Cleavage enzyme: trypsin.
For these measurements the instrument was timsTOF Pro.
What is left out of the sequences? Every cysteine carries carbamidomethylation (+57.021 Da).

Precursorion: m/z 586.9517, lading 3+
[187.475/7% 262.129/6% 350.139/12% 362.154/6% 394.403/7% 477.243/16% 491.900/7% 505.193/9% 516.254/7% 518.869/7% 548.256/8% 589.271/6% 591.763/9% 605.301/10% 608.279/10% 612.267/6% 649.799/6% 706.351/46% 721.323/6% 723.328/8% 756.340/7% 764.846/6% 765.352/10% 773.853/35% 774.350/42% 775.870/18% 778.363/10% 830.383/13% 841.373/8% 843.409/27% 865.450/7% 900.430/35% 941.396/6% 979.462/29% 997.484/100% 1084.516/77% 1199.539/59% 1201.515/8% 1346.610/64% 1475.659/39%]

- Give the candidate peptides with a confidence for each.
    VLAEFDSPGHTQSWGK (confidence 99%)

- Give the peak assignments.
  m/z 477.243: y4
m/z 591.763: y11-NH3++
m/z 605.301: y5
m/z 608.279: int(PGHTQS)
m/z 706.351: y6
m/z 764.846: y14-H2O++
m/z 765.352: y14-H2O++ M+1
m/z 773.853: y14++
m/z 774.350: y14++ M+1
m/z 778.363: b14++
m/z 830.383: y15++
m/z 843.409: y7
m/z 900.430: y8
m/z 979.462: y9-H2O
m/z 997.484: y9
m/z 1084.516: y10
m/z 1199.539: y11
m/z 1346.610: y12
m/z 1475.659: y13

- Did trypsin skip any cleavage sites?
  The peptide contains none.

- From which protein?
  Beta-hexosaminidase (HEXA, B5X4C8, Salmo salar), residues 263 to 278 (other genes whose proteins hold it: 2).

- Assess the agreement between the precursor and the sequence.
  We calculate m/z 586.9530, so the error is -2.3 ppm.